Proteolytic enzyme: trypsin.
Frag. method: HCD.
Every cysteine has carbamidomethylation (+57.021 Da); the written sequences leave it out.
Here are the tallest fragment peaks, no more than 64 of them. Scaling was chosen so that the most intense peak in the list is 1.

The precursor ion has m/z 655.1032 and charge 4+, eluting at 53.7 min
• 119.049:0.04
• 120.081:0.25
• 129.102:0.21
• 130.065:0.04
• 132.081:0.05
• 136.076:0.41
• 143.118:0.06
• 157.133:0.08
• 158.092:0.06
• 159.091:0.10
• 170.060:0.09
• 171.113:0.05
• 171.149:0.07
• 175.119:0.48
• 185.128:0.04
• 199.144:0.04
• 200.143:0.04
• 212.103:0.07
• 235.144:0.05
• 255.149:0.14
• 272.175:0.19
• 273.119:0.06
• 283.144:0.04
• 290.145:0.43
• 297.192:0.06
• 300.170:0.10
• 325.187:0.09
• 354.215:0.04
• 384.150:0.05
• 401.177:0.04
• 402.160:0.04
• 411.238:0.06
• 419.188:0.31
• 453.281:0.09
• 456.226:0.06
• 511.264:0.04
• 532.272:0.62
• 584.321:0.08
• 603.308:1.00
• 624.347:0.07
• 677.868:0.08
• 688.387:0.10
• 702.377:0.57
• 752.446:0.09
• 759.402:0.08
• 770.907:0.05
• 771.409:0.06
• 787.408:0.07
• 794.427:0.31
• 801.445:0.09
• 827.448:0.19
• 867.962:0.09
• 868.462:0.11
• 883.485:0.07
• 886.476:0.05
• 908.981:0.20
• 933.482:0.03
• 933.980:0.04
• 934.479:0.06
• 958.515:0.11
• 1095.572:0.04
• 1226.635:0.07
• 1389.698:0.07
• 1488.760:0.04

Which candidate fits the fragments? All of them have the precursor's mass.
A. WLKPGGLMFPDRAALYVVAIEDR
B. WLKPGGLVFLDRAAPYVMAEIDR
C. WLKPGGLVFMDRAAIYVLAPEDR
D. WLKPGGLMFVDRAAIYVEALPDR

The answer is A.

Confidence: 99%
Identified fragments: 120.081: Imm-F | 136.076: Imm-Y | 143.118: internal GL-CO | 157.133: internal AL-CO | 158.092: y1-NH3 | 159.091: Imm-W | 171.113: internal GL | 171.149: internal VV-CO | 175.119: y1 | 185.128: internal AL | 199.144: internal VV | 212.103: internal PGG | 272.175: a2 | 273.119: y2-NH3 | 290.145: y2 | 300.170: b2 | 325.187: internal PGGL | 401.177: y3-H2O | 402.160: y3-NH3 | 411.238: b3-NH3 | 419.188: y3 | 456.226: internal PGGLM | 511.264: internal PDRAA | 532.272: y4 | 603.308: y5 | 624.347: internal PDRAAL | 688.387: y12++ | 702.377: y6 | 752.446: b7 | 770.907: b14++ | 771.409: b14++ isotope | 794.427: y14++ | 801.445: y7 | 827.448: b15++ | 867.962: y15++ | 868.462: y15++ isotope | 883.485: b8 | 908.981: b16++ | 933.482: y16++ | 933.980: y16++ isotope | 934.479: y16++ 2nd isotope | 958.515: b17++ | 1095.572: y20++